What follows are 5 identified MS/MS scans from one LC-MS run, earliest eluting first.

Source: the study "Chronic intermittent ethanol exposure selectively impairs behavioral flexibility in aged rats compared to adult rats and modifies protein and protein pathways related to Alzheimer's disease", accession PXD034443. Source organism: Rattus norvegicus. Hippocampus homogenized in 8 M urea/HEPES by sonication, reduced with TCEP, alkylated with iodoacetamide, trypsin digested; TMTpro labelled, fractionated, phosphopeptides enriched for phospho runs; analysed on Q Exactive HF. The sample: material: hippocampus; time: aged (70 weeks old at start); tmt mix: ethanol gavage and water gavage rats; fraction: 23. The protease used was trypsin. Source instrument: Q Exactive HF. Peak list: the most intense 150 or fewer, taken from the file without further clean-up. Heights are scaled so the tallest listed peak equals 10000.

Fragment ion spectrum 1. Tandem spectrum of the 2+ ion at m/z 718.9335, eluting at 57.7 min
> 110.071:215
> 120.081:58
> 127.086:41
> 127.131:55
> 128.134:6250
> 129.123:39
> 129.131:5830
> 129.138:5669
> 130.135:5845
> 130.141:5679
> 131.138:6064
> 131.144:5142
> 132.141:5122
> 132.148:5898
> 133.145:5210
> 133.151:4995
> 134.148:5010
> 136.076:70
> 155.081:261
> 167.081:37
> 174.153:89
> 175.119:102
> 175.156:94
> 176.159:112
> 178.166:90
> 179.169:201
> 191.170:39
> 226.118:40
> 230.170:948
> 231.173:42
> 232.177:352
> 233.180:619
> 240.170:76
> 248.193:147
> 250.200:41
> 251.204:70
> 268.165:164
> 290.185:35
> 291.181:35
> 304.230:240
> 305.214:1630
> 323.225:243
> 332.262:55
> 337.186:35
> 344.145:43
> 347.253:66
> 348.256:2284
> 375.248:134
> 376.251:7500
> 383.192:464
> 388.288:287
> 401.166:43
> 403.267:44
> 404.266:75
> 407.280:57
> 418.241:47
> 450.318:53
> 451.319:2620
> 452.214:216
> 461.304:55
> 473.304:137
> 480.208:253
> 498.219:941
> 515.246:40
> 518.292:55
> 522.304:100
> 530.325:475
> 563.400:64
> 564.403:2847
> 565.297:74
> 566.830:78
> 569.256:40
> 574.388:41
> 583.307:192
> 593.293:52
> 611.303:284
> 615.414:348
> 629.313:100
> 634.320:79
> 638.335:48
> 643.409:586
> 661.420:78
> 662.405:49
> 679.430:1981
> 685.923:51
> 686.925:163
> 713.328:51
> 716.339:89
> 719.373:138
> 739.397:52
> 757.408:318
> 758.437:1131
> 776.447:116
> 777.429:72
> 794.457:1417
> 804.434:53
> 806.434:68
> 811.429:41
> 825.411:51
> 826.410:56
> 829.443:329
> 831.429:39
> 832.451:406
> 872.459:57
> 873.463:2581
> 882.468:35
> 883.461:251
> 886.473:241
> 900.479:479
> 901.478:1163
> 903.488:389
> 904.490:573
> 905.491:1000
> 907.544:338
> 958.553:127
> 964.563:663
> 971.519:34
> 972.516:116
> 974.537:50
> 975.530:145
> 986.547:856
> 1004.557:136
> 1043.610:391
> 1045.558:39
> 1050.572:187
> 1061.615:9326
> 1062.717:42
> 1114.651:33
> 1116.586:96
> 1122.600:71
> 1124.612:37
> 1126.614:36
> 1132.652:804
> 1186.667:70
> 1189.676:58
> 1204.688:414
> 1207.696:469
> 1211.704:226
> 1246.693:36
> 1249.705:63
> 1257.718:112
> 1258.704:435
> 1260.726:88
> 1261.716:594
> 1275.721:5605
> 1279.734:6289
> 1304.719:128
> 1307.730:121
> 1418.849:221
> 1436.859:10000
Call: [TMTpro]-APGIDDIK[TMTpro]
Probability: 99%
Fragment assignments: 1436.859 -> parent, 1061.615 -> y7, 376.251 -> b1, 128.134 -> reporter ion, 131.138 -> reporter ion, 132.148 -> reporter ion, 130.135 -> reporter ion, 129.131 -> reporter ion, 130.141 -> reporter ion, 129.138 -> reporter ion, 133.145 -> reporter ion, 131.144 -> reporter ion, 132.141 -> reporter ion, 134.148 -> reporter ion, 133.151 -> reporter ion, 564.403 -> y2, 451.319 -> y1, 873.463 -> b6, 348.256 -> a1, 679.430 -> y3, 305.214 -> cleaved tag, 794.457 -> y4, 758.437 -> b5, 498.219 -> internal PGIDD, 986.547 -> b7, 964.563 -> y6, 643.409 -> b4, 530.325 -> b3, 383.192 -> internal PGID, 1043.610 -> y7-H2O, 615.414 -> a4, 907.544 -> y5, 611.303 -> internal PGIDDI, 155.081 -> internal PG, 268.165 -> internal PGI, 473.304 -> b2, 958.553 -> a7, 776.447 -> y4-H2O, 522.304 -> y7-H2O++, 661.420 -> y3-H2O, 777.429 -> y4-NH3, 127.131 -> reporter ion, 662.405 -> y3-NH3, 344.145 -> internal IDD, 401.166 -> internal GIDD, 127.086 -> internal PG-CO

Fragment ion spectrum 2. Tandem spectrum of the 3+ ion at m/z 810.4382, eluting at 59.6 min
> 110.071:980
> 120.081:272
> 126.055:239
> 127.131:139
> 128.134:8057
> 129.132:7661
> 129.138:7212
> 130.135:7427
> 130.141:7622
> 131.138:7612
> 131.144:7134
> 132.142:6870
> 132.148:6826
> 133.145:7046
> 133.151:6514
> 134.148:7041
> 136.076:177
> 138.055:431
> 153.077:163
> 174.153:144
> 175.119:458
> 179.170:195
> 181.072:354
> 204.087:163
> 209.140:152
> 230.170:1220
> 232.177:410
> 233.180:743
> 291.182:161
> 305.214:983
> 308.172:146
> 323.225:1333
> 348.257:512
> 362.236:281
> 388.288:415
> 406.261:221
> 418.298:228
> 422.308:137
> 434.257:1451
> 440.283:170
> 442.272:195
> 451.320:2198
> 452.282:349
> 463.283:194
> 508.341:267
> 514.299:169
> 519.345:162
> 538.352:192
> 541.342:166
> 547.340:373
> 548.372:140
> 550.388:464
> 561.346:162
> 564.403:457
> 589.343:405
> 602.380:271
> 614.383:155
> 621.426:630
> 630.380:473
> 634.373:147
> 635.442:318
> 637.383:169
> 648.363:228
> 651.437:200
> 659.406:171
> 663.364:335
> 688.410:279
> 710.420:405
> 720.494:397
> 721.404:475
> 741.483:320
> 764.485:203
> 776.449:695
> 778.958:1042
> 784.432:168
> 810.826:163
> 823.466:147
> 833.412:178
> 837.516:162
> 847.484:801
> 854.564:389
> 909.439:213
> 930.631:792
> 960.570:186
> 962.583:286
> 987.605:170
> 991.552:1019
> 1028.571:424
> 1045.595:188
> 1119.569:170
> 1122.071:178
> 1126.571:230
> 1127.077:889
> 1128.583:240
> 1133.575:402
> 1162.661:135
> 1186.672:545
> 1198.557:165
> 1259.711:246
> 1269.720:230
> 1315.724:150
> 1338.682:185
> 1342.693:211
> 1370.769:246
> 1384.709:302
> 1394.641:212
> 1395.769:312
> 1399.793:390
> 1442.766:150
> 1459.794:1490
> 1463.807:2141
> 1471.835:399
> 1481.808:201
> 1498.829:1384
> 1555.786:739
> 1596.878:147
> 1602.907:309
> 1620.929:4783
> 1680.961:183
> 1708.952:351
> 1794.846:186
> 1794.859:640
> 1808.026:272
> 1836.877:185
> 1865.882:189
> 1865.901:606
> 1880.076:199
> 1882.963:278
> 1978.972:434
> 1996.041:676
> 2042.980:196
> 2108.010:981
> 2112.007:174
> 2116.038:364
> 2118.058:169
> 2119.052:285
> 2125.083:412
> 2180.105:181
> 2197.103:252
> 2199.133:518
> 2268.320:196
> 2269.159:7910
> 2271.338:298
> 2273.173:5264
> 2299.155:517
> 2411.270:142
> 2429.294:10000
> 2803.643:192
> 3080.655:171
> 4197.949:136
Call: [TMTpro]-EISSPARPC[Carbamidomethyl]SFEEALK[TMTpro]
Probability: 90%
Fragment assignments: 2429.294 -> parent, 128.134 -> reporter ion, 129.132 -> reporter ion, 130.141 -> reporter ion, 131.138 -> reporter ion, 130.135 -> reporter ion, 129.138 -> reporter ion, 131.144 -> reporter ion, 133.145 -> reporter ion, 134.148 -> reporter ion, 132.142 -> reporter ion, 132.148 -> reporter ion, 133.151 -> reporter ion, 451.320 -> y1, 434.257 -> b1, 305.214 -> cleaved tag, 1996.041 -> y15, 1794.859 -> b13, 1865.901 -> b14, 721.404 -> b4, 564.403 -> y2, 1978.972 -> b15, 1028.571 -> b7-NH3, 547.340 -> b2, 635.442 -> y3, 1384.709 -> y9, 1882.963 -> y14, 120.081 -> imm F, 406.261 -> a1, 764.485 -> y4, 1045.595 -> b7, 833.412 -> b12++, 514.299 -> b7-H2O++, 519.345 -> a2, 634.373 -> b3, 127.131 -> reporter ion

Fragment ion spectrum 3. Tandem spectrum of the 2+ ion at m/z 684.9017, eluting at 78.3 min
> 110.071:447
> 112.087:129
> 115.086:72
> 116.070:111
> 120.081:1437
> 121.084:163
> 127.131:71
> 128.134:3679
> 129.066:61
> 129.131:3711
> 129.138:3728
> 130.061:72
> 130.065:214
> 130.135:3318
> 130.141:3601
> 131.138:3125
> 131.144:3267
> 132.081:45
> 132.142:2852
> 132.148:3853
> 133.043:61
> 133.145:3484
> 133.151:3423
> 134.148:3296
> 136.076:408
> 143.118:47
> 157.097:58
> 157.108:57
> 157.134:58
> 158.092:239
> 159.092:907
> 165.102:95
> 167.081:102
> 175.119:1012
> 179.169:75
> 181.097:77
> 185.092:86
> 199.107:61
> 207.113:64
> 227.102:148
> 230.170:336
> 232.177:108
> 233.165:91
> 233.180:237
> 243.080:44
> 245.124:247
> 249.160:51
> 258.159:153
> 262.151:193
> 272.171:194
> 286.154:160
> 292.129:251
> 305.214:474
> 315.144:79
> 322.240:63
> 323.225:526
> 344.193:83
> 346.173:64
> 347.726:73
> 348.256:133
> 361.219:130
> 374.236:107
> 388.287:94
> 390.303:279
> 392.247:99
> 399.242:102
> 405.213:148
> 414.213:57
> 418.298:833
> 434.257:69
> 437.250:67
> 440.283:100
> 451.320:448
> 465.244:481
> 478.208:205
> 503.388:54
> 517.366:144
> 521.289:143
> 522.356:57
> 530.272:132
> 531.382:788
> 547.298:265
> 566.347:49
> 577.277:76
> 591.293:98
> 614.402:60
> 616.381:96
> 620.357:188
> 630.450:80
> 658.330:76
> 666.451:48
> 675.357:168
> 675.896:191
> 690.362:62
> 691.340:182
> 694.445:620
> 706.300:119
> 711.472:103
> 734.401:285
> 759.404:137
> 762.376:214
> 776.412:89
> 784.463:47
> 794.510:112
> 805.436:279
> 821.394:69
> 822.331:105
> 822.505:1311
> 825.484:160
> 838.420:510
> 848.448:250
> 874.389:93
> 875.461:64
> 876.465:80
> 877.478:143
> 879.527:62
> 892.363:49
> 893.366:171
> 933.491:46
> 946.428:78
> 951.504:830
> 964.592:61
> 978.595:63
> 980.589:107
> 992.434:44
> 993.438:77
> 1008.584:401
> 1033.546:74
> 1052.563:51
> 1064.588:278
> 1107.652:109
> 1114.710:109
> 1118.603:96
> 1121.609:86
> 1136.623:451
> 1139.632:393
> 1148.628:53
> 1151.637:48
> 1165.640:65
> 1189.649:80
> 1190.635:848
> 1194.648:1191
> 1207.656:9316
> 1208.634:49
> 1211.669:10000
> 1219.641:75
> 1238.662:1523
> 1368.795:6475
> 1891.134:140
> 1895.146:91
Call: [TMTpro]-LIYQWVSR
Probability: 99%
Fragment assignments: 1368.795 -> parent, 132.148 -> reporter ion, 129.138 -> reporter ion, 129.131 -> reporter ion, 128.134 -> reporter ion, 130.141 -> reporter ion, 133.145 -> reporter ion, 133.151 -> reporter ion, 130.135 -> reporter ion, 134.148 -> reporter ion, 131.144 -> reporter ion, 131.138 -> reporter ion, 132.142 -> reporter ion, 822.505 -> b4, 175.119 -> y1, 159.092 -> imm W, 418.298 -> b1, 951.504 -> y7, 531.382 -> b2, 694.445 -> b3, 838.420 -> y6, 305.214 -> cleaved tag, 136.076 -> imm Y, 1008.584 -> b5, 390.303 -> a1, 547.298 -> y4, 245.124 -> y2-NH3, 158.092 -> y1-NH3, 262.151 -> y2, 675.896 -> parent-H2O++, 675.357 -> y5, 530.272 -> y4-NH3, 361.219 -> y3, 112.087 -> imm R-NH3, 794.510 -> a4, 1107.652 -> b6, 980.589 -> a5, 344.193 -> y3-NH3, 658.330 -> y5-NH3, 127.131 -> reporter ion, 821.394 -> y6-NH3, 157.108 -> y1-H2O, 503.388 -> a2, 666.451 -> a3, 933.491 -> y7-H2O

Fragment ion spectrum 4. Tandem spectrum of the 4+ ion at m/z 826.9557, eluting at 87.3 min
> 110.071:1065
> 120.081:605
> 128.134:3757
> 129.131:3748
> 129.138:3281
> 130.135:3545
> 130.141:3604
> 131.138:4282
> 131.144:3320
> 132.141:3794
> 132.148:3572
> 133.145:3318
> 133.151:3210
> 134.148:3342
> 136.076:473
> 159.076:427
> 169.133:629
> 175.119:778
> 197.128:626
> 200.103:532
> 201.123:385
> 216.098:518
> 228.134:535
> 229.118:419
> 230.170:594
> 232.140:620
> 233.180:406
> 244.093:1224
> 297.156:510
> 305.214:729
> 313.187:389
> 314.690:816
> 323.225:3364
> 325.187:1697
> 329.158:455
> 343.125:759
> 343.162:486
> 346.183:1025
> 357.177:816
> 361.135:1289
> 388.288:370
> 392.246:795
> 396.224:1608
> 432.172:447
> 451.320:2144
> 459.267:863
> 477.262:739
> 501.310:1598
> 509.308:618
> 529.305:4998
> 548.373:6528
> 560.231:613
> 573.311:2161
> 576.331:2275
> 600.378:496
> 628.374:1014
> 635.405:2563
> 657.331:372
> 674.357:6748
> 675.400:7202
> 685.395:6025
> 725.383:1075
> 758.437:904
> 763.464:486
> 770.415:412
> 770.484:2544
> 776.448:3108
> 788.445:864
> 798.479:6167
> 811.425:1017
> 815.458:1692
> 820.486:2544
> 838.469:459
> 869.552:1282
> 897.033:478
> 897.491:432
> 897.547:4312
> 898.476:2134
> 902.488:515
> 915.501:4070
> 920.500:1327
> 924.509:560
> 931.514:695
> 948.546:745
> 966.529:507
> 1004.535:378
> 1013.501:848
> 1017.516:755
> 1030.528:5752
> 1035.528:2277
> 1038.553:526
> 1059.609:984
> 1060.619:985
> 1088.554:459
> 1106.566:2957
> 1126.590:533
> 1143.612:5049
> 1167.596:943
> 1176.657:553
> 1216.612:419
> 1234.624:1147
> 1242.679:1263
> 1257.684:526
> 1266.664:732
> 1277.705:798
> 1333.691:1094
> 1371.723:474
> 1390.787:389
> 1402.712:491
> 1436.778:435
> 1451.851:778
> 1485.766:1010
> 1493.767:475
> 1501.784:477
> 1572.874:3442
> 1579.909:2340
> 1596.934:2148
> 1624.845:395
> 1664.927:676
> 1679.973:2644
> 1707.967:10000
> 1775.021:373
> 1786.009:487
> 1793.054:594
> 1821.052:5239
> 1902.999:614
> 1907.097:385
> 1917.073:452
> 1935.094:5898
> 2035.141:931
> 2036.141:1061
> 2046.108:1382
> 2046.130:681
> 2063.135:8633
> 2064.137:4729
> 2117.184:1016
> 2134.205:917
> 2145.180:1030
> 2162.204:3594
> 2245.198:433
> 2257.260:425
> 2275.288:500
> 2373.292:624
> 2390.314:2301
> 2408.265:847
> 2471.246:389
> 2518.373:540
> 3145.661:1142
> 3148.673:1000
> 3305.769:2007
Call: [TMTpro]-GDVVTGSDAQVSVPVQALTDLQGQSPK[TMTpro]
Probability: 99%
Fragment assignments: 675.400 -> b4, 548.373 -> y2, 131.138 -> reporter ion, 132.141 -> reporter ion, 128.134 -> reporter ion, 129.131 -> reporter ion, 130.141 -> reporter ion, 132.148 -> reporter ion, 130.135 -> reporter ion, 134.148 -> reporter ion, 131.144 -> reporter ion, 133.145 -> reporter ion, 129.138 -> reporter ion, 133.151 -> reporter ion, 776.448 -> b5, 1106.566 -> b9, 635.405 -> y3, 820.486 -> y5, 1035.528 -> b8, 576.331 -> b3, 451.320 -> y1, 325.187 -> internal PVQ, 815.458 -> b6-H2O, 396.224 -> internal PVQA, 920.500 -> b7, 361.135 -> internal TGSD, 1234.624 -> b10, 1333.691 -> b11, 758.437 -> b5-H2O, 357.177 -> internal DLQ, 1277.705 -> y9, 1017.516 -> b8-H2O, 948.546 -> y6, 477.262 -> b2, 305.214 -> cleaved tag, 931.514 -> y6-NH3, 509.308 -> internal PVQAL, 1176.657 -> y8, 902.488 -> b7-H2O, 1402.712 -> b12-H2O, 1786.009 -> y14, 763.464 -> y4, 1501.784 -> b13-H2O, 1088.554 -> b9-H2O, 1216.612 -> b10-H2O, 313.187 -> internal QAL, 1390.787 -> y10

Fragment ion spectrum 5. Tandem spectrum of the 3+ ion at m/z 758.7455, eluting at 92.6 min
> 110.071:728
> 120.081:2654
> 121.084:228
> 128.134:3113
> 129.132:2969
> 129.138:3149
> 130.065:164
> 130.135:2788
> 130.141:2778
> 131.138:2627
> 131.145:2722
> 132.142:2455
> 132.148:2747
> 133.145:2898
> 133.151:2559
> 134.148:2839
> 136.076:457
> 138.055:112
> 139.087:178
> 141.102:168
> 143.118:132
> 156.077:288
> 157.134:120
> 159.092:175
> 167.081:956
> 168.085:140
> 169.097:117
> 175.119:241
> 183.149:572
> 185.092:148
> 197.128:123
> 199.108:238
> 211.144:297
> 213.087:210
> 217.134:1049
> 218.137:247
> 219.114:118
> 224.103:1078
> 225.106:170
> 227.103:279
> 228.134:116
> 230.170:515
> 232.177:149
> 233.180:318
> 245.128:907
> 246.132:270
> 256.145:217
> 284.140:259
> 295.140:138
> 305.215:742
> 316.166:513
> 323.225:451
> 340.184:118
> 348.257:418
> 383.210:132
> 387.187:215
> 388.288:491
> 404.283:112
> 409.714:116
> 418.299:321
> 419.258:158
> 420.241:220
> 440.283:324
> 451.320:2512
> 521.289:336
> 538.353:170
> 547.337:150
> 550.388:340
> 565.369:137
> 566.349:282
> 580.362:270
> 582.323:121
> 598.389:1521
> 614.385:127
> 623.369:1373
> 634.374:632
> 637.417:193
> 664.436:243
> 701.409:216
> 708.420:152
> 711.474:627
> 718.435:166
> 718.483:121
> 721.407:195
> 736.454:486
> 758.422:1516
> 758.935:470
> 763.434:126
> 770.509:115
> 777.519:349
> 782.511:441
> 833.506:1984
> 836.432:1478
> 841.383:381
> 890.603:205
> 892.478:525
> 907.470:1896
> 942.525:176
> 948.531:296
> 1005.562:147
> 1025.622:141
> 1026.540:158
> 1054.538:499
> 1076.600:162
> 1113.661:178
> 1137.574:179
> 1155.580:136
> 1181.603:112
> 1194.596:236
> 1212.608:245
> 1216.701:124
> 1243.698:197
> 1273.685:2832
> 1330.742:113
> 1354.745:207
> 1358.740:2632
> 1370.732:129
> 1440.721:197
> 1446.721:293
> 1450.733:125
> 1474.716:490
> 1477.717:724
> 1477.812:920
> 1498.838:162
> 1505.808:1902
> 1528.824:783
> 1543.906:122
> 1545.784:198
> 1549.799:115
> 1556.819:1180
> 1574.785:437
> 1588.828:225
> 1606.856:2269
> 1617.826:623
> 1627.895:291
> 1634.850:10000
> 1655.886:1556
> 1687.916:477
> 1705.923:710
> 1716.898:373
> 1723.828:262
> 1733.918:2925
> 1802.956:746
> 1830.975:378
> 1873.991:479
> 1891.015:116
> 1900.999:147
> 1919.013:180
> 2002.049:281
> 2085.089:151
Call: [TMTpro]-DTLSDAFTGLDPLGDK[TMTpro] selected as M+1
Probability: 90%
Fragment assignments: 129.138 -> reporter ion, 128.134 -> reporter ion, 129.132 -> reporter ion, 133.145 -> reporter ion, 134.148 -> reporter ion, 130.135 -> reporter ion, 130.141 -> reporter ion, 132.148 -> reporter ion, 131.145 -> reporter ion, 120.081 -> imm F, 131.138 -> reporter ion, 133.151 -> reporter ion, 451.320 -> y1, 132.142 -> reporter ion, 833.506 -> y5, 907.470 -> b6, 836.432 -> b5, 623.369 -> y3, 305.215 -> cleaved tag, 634.374 -> b3, 1054.538 -> b7, 736.454 -> y4, 521.289 -> b2, 948.531 -> y6, 566.349 -> y2, 1212.608 -> b9, 1194.596 -> b9-H2O, 121.084 -> imm F iso1, 420.241 -> b1, 387.187 -> internal LSDA, 1440.721 -> b11, 721.407 -> b4, 1137.574 -> b8-H2O, 718.435 -> y4-H2O, 1026.540 -> a7, 1155.580 -> b8